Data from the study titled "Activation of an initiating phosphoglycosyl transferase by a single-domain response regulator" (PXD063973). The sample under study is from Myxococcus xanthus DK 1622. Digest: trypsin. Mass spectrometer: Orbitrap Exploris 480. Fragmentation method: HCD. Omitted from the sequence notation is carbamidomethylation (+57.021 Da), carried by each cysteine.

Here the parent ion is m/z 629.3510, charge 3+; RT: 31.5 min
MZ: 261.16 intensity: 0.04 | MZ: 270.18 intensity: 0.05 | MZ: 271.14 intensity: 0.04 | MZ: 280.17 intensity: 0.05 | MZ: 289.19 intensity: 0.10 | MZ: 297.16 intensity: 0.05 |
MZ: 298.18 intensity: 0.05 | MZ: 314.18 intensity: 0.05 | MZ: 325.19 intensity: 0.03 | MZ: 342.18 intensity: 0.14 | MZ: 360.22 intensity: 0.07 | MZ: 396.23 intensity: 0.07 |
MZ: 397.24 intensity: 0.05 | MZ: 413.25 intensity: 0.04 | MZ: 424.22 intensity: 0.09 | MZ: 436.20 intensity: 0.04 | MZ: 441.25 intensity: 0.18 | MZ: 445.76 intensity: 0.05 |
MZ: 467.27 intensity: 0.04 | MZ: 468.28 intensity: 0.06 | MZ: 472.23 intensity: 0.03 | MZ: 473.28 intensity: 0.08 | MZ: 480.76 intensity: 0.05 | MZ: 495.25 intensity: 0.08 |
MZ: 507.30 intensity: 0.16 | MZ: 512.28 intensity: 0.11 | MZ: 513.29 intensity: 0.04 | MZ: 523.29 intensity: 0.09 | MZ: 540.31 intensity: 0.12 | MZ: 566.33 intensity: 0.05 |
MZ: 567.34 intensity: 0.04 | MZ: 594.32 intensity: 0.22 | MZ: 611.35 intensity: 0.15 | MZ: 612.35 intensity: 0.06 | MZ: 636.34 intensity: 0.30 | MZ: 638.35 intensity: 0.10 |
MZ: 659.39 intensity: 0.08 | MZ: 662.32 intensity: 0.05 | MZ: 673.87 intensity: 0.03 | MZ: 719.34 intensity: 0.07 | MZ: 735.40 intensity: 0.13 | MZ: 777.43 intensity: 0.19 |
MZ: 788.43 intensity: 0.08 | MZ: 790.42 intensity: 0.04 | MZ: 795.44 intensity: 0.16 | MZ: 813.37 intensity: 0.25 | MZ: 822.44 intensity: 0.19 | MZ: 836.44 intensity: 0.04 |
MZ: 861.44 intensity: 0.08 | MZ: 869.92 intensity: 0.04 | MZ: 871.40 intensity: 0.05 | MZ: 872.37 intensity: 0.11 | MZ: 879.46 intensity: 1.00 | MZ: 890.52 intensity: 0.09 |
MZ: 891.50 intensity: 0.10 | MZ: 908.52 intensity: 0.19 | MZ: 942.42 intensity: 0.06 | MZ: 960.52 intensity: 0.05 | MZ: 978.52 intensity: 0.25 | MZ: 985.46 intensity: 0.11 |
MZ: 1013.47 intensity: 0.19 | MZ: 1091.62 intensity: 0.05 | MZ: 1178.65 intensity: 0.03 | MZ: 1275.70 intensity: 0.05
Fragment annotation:
internal-VVA	270.18
internal-GNV	271.14
internal-PSL-18	280.17
y3	289.19
internal-PSL	298.18
a4	314.18
b4	342.18
y4	360.22
internal-PSLV	397.24
a5	413.25
b5-17	424.22
b5	441.25
y10-18^2+	480.76
y5	507.30
b6-17	523.29
b6	540.31
b7-17	594.32
b7	611.35
y6	636.34
y13^2+	638.35
y14^2+	673.87
y7	735.40
b9-18	777.43
b9	795.44
y8	822.44
y9-18	861.44
y9	879.46
b10-18	890.52
b10-17	891.50
b10	908.52
y10-18	960.52
y10	978.52
y11	1091.62
y12	1178.65
y13	1275.70
Possible identities: {"VAGNVVAPSLVGSVEFAAAK": 0.99}
Mods: none
Chemical formula: C85H140N22O26
Calculated monoisotopic mass: 1885.0309 Da
Cleavages seen: 14 of 19
Organism: Myxococcus xanthus
Measured neutral mass: 1885.031 Da
Order not shown by the fragments: V1-N4, A18-K20